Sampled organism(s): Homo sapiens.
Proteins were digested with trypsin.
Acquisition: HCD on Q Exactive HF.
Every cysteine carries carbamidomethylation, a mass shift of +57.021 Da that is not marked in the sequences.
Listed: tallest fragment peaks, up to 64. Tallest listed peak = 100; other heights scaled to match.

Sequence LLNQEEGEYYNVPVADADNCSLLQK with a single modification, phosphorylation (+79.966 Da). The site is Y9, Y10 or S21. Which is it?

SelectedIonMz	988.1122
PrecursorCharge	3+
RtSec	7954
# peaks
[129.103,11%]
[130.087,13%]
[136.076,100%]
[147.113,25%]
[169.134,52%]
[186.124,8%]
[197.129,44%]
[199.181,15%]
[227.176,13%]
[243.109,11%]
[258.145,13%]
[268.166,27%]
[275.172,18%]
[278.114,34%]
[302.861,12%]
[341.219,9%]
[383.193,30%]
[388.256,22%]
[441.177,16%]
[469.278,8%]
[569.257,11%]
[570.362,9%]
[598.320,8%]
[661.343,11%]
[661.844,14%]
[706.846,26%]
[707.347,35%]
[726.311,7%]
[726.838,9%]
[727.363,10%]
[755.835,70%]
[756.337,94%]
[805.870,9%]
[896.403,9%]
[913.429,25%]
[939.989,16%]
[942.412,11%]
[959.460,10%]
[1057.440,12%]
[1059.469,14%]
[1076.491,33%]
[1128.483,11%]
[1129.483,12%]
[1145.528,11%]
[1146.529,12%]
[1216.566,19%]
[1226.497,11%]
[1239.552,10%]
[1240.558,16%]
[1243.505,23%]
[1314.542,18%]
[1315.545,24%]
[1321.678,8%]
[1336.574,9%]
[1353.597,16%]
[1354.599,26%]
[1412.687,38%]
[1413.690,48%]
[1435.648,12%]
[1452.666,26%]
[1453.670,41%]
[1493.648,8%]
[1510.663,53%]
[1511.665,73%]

Position of the modification: S21. Written out: LLNQEEGEYYNVPVADADNCS(+79.97)LLQK. Localization to S21 is in line with y13++ at 755.835, b12 at 1452.666 and y13 at 1510.663; localization to Y10 is not. The assignment to S21 agrees with y13++ at 755.835, b9 at 1076.491 and y13 at 1510.663, while the assignment to Y9 does not.

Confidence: 99%
Explained peaks: 129.103 -> y1-H2O, 130.087 -> y1-NH3, 136.076 -> Imm-Y, 147.113 -> y1, 169.134 -> int VP-CO, 197.129 -> int VP, 199.181 -> a2, 227.176 -> b2, 243.109 -> int NQ, 258.145 -> y2-NH3, 268.166 -> int PVA, 275.172 -> y2, 278.114 -> int YN, 341.219 -> b3, 383.193 -> int PVAD, 388.256 -> y3, 441.177 -> int YYN, 469.278 -> b4, 569.257 -> int PVADAD, 570.362 -> y5-H3PO4, 598.320 -> b5, 706.846 -> y13-H3PO4++, 707.347 -> y13-H3PO4++ isotope, 727.363 -> b6, 755.835 -> y13++, 756.337 -> y13++ isotope, 896.403 -> b8-NH3, 913.429 -> b8, 942.412 -> y7, 959.460 -> y8-H3PO4, 1057.440 -> y8, 1059.469 -> b9-NH3, 1076.491 -> b9, 1128.483 -> y9, 1129.483 -> y9 isotope, 1145.528 -> y10-H3PO4, 1146.529 -> y10-H3PO4 isotope, 1216.566 -> y11-H3PO4, 1239.552 -> b10, 1243.505 -> y10, 1314.542 -> y11, 1315.545 -> y11 isotope, 1336.574 -> b11-NH3, 1353.597 -> b11, 1354.599 -> b11 isotope, 1412.687 -> y13-H3PO4, 1413.690 -> y13-H3PO4 isotope, 1435.648 -> b12-NH3, 1452.666 -> b12, 1453.670 -> b12 isotope, 1493.648 -> y13-NH3, 1510.663 -> y13, 1511.665 -> y13 isotope